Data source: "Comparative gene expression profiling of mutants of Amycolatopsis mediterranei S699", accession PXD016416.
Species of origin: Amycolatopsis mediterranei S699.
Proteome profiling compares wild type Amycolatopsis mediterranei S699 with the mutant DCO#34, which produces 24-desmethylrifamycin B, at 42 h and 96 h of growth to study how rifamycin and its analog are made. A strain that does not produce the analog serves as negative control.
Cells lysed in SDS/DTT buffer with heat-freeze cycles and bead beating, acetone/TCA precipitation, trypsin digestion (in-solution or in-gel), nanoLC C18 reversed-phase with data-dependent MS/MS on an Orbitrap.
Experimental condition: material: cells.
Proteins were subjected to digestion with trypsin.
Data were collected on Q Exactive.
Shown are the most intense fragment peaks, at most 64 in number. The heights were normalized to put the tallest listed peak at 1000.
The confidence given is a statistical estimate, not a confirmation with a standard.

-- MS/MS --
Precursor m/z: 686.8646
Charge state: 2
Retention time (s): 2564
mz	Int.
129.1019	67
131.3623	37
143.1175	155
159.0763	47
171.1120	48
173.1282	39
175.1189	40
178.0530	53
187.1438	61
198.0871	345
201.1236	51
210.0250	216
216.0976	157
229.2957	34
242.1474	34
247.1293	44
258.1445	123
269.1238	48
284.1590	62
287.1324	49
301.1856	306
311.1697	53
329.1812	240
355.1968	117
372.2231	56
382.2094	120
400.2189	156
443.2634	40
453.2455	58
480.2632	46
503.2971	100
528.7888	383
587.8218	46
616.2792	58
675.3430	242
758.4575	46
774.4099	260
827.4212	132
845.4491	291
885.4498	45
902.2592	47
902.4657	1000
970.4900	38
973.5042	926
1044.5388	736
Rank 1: ASGLAAGAVD[+57.0215]AGISR
How sure: probable
Formula: C56H97N19O21; Calculated mass: 1371.7106 Da; Precursor mass error: +2.9 ppm; Intensity explained: 78%; Backbone bonds with an ion: 10 of 14; Protein: Molybdenum cofactor biosynthesis protein (RAM_42715, A0A9R0UDL9); Residues: 107-121; Organism: Amycolatopsis mediterranei; Order not shown by the fragments: A1-S2, A11-S14
Interpreted peaks: 175.1189 [y1 +R]; 503.2971 [y5]; 675.3430 [y6 +D[+57.0215]]; 774.4099 [y7 +V]; 845.4491 [y8 +A]; 902.4657 [y9 +G]; 973.5042 [y10 +A]; 1044.5388 [y11 +A]; 159.0763 [b2 +AS]; 216.0976 [b3 +G]; 329.1812 [b4 +L]; 400.2189 [b5 +A]; 885.4498 [y9-NH3]; 198.0871 [b3-H2O]; 311.1697 [b4-H2O]; 382.2094 [b5-H2O]; 453.2455 [b6-H2O]; 301.1856 [a4]; 372.2231 [a5]; 143.1175 [internal GL-CO]; 171.1120 [internal GL]; 173.1282 [internal IS-CO]; 201.1236 [internal IS]; 242.1474 [internal GLA]; 258.1445 [internal SGL]